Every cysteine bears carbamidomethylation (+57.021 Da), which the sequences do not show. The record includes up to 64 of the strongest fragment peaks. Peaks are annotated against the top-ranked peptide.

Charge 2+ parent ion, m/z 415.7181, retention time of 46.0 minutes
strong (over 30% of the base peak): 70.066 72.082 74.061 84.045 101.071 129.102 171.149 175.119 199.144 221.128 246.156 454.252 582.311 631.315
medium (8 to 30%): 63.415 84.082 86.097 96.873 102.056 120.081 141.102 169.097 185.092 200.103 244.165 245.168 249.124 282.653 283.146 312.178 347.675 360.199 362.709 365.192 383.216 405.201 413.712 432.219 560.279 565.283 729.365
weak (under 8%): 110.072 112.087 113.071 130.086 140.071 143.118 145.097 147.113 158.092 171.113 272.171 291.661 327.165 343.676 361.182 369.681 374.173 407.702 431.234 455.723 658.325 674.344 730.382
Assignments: 175.119 -> y1, 312.178 -> y2, 383.216 -> y3, 454.252 -> y4, 582.311 -> y5, 291.661 -> y5²⁺, 365.192 -> y6²⁺, 249.124 -> b2, 158.092 -> y1-NH3, 565.283 -> y5-NH3, 283.146 -> y5-NH3²⁺, 74.061 -> a1, 221.128 -> a2, 84.045 -> imm(Q-NH3), 101.071 -> imm(Q), 110.072 -> imm(H), 112.087 -> imm(R-NH3), 120.081 -> imm(F)
Match: TFQAAHR (prob. 99%)
Mods: none | Elemental formula: C36H55N13O10 | Explained intensity: 40% | Neutral mass: 829.422 Da
Likely co-fragmented peptide: VVAQADAR [z=2] - 199.144 -> b2, 246.156 -> y2, 361.182 -> y3, 432.219 -> y4, 560.279 -> y5, 631.315 -> y6, 730.382 -> y7

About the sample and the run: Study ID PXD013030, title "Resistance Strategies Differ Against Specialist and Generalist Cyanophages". Conditions of this sample: organism: Synechococcus; treatment: cyanophage infection. The protease here was trypsin. Tandem mass spectra were obtained on Q Exactive by means of HCD fragmentation.